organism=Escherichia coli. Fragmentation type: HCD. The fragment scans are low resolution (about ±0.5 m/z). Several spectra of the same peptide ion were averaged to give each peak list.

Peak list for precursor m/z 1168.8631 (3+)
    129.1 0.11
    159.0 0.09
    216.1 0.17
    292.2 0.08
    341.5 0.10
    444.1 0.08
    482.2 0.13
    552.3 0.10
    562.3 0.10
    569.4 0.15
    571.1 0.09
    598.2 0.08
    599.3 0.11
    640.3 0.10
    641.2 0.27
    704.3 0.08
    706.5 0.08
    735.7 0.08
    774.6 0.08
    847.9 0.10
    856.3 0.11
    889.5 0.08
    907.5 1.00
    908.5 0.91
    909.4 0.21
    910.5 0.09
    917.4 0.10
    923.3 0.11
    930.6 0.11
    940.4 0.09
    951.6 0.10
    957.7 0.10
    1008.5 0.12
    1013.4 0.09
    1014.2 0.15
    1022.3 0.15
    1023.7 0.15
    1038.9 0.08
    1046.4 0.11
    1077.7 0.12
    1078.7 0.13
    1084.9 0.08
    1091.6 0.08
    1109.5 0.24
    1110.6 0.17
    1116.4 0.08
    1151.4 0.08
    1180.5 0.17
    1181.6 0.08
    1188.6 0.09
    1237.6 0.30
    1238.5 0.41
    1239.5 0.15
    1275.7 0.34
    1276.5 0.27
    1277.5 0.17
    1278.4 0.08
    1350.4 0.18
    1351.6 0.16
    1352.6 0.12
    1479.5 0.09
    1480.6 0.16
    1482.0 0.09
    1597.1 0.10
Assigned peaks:
907.5  y9
1237.6  y13
1109.5  y11
1350.4  y25^2
1180.5  y12
1110.6  y11 isotope
216.1  b2
569.4  y5
482.2  y4
129.1  y1-18
856.3  b16^2
640.3  y6
552.3  y5-17
159.0  imm W
940.4  b17-18^2
1013.4  b18^2
889.5  y9-18
598.2  b11^2
1181.6  y12 isotope
292.2  y2-18
Candidates, best first:
  SQGN[Deamidated]M[Oxidation]AVTYKPLSDSDWQELGASDPGLASGDYK | 0.90
Formula: C150H226N38O57S; Monoisotopic mass: 3503.5675 Da; Order not fixed by the main ion series: S1-Q2, G3-T8, Y9-P11, L12-D16, W17-Q18, E19-L20, S23-D24, P25-L27, G30-K33